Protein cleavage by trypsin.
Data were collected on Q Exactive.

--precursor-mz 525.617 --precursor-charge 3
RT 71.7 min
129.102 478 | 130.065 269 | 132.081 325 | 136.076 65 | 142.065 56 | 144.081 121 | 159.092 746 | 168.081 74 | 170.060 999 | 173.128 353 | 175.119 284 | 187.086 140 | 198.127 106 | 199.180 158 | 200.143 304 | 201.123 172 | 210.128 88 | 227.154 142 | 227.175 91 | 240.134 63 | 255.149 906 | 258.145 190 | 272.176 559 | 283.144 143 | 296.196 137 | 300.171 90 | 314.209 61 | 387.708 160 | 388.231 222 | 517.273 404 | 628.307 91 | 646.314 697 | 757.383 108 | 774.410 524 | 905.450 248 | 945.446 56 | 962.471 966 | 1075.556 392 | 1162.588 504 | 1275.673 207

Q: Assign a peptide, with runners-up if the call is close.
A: WLLSLGMKEENVR [99%]

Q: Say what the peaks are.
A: y1 175.119, y3 388.231, y4 517.273, y5 646.314, y6 774.410, y6 2+ 387.708, y7 905.450, y8 962.471, y9 1075.556, y10 1162.588, y11 1275.673, b2 300.171, y5-H2O 628.307, y6-NH3 757.383, y8-NH3 945.446, a2 272.176, internal-LS-CO 173.128, internal-LL-CO 199.180, internal-LS 201.123, internal-LL 227.175, internal-KE-H2O 240.134, internal-KE 258.145, internal-LLS-H2O 296.196, internal-LLS 314.209, immonium W 159.092

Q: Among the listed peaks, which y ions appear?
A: y1, y3, y4, y5, y6, y7, y8, y9, y10 and y11.